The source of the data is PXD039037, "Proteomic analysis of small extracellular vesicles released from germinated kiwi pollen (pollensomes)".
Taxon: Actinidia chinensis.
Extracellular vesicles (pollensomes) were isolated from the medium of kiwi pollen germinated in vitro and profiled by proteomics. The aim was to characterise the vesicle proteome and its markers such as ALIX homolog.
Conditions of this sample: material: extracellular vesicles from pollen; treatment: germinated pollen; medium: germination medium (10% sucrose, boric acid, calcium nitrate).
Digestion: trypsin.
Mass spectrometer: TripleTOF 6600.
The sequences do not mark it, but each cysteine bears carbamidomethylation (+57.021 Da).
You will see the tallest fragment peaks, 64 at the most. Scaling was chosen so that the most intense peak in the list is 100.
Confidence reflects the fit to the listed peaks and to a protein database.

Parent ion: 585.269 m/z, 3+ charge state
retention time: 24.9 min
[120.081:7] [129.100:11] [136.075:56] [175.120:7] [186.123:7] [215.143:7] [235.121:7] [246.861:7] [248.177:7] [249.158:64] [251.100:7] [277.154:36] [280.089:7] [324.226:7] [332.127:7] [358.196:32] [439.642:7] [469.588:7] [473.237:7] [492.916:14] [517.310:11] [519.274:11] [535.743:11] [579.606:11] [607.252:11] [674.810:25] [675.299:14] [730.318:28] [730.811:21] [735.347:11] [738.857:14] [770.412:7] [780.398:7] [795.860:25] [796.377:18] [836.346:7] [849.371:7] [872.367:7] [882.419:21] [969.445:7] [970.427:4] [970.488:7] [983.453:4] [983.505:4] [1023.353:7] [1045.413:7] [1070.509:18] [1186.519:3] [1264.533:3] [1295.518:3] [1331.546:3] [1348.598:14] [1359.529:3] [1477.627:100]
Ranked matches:
1. YIEYDTSFSEDEKK (probable)
Calculated monoisotopic mass: 1752.7730 Da; Bond coverage: 8 of 13; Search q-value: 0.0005; Protein: peptidylprolyl isomerase (CEY00_Acc14731, A0A2R6QSM3); Protein positions: 428-441; Residues whose order the peaks leave open: Y4-D5, S9-E10, D11-K14
Interpreted peaks: 120.081: immonium F, 136.075: immonium Y, 249.158: a2, 277.154: b2, 519.274: y4, 674.810: y11++, 730.318: y12-H2O++, 730.811: y12-NH3++, 735.347: y6, 795.860: y13++, 872.367: b7, 882.419: y7, 969.445: y8, 1070.509: y9, 1331.546: y11-NH3, 1348.598: y11, 1477.627: y12